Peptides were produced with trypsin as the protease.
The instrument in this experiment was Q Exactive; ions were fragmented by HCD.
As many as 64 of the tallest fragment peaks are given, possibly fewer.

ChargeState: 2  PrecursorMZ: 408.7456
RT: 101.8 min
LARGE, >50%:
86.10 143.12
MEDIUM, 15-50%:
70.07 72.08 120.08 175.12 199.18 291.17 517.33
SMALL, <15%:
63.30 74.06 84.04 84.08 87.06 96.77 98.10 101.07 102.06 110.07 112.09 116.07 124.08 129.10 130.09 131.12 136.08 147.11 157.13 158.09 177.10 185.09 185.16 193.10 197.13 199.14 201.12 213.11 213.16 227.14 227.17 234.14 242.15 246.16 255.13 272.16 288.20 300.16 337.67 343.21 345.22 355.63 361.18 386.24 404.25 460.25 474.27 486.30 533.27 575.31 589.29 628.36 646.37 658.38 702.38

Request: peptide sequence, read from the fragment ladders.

The precursor is at m/z 408.7456, its charge is 2+, and its neutral mass is 815.477 Da.

In the y series, reading runs from the C-terminus and begins at water plus a proton (19.018):
y1 147.11: +128.09 = K
y2 234.14: +87.03 = S
y3 291.17: +57.03 = G
y4 404.25: +113.08 = L/I
y5 517.33: +113.08 = L/I
y6 646.37: +129.04 = E
MH+ exceeds the last y ion by 170.11, corresponding to L/I with the terminal +57.02

The peptide in the match is [+57.0215]-LELLGSK, at 815.475 Da by calculation. The ladders do not distinguish L from I.

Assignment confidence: 85%
Fragment assignments: 84.04 (immonium E-H2O) | 84.08 (immonium K-NH3) | 86.10 (immonium L/I) | 102.06 (immonium E) | 129.10 (y1-H2O) | 130.09 (y1-NH3) | 143.12 (a1) | 147.11 (y1) | 199.18 (LL-CO internal) | 227.17 (LL internal) | 234.14 (y2) | 272.16 (a2) | 291.17 (y3) | 300.16 (b2) | 386.24 (y4-H2O) | 404.25 (y4) | 517.33 (y5) | 628.36 (y6-H2O) | 646.37 (y6)